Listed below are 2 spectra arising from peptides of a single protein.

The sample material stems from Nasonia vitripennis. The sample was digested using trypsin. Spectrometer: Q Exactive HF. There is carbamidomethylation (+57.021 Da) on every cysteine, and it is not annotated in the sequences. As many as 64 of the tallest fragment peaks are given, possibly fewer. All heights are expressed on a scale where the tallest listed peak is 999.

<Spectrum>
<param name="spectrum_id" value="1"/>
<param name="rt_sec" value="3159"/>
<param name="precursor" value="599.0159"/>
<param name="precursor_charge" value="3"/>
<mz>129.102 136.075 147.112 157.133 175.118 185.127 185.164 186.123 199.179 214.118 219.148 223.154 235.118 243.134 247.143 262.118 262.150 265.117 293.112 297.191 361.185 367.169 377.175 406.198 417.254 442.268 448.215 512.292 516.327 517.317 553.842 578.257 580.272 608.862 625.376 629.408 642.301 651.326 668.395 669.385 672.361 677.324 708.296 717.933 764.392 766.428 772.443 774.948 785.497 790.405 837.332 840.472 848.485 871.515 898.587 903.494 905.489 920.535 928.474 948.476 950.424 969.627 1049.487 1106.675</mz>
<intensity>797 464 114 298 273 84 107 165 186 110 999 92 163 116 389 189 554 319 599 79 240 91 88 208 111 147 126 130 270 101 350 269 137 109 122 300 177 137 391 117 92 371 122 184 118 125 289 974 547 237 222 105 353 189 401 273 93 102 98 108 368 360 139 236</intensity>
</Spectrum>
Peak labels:
157.133: AL-CO internal
175.118: y1
185.127: AL internal
186.123: NV-CO internal
214.118: NV internal
219.148: a2
247.143: b2
262.118: FN internal
361.185: b3
367.169: TQH internal
417.254: y3
516.327: y4
553.842: y10^2
629.408: y5
668.395: y12^2
717.933: y13^2
766.428: y14-NH3^2
774.948: y14^2
785.497: y7
848.485: y15^2
898.587: y8
969.627: y9
1106.675: y10
Best candidate: VFNVTQHALGVIVNKR
Confidence: 0.99
Next best: none

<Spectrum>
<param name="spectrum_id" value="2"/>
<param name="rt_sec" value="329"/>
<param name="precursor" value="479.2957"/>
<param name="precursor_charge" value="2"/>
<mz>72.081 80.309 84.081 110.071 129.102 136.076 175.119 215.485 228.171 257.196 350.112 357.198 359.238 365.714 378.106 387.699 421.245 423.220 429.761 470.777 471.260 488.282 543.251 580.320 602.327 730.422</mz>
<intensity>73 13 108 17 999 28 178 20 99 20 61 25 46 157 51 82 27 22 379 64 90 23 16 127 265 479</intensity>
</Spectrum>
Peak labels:
72.081: imm. V
84.081: imm. K-NH3
175.119: y1
228.171: b2
257.196: KK internal
357.198: y6-NH3^2
359.238: y3
365.714: y6^2
421.245: y7-NH3^2
429.761: y7^2
471.260: y4-NH3
488.282: y4
602.327: y5
730.422: y6
Best candidate: VKKNEALR
Confidence: 0.99
Next best: none

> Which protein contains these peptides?
Large ribosomal subunit protein eL21 (100115144, A0A7M7LK22).

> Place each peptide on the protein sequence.
VFNVTQHALGVIVNKR (64-79), VKKNEALR (109-116).

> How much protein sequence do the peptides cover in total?
15% coverage, from 24 of 159 residues.